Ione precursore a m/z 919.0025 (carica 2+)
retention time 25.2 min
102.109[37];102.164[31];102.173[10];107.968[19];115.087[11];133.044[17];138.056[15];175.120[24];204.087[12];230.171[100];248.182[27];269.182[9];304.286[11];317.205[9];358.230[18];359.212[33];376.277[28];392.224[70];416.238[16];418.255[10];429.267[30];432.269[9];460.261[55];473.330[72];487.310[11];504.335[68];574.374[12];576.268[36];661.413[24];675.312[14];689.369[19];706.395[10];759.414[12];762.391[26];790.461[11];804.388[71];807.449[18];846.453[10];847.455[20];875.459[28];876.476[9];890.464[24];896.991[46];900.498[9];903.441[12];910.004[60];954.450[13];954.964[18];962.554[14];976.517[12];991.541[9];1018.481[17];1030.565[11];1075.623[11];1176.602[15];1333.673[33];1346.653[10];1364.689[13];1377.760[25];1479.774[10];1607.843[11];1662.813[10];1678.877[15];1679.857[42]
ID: [TMT6plex]-STTNELTAESTPK[TMT6plex]
Reliability: 99%
PTMs: a TMT 6/10/11-plex tag on the N-terminus and a TMT 6/10/11-plex tag on K13 | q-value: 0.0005 | Neutral mass: 1835.990 Da | Stretches of unproven order: T3-E5
Assignments: y1 = 376.28; y2 = 473.33; y3 = 574.37; y4 = 661.41; y5 = 790.46; y7 = 962.55; y8 = 1075.62; b1 = 317.21; b2 = 418.26; b5 = 762.39; b6 = 875.46; b7 = 976.52; b9 = 1176.60; b11 = 1364.69; b11-H2O = 1346.65; prec-H2O²⁺ = 910.00; intact tag = 230.17

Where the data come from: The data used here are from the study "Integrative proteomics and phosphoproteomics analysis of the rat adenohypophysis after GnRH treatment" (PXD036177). Sample: Rattus norvegicus. Experimental condition: material: adenohypophysis; multiplexed conditions: negative control and GnRH (gonadorelin) treated. Proteolysis was carried out with trypsin. Spectra were recorded on Q Exactive HF using HCD fragmentation.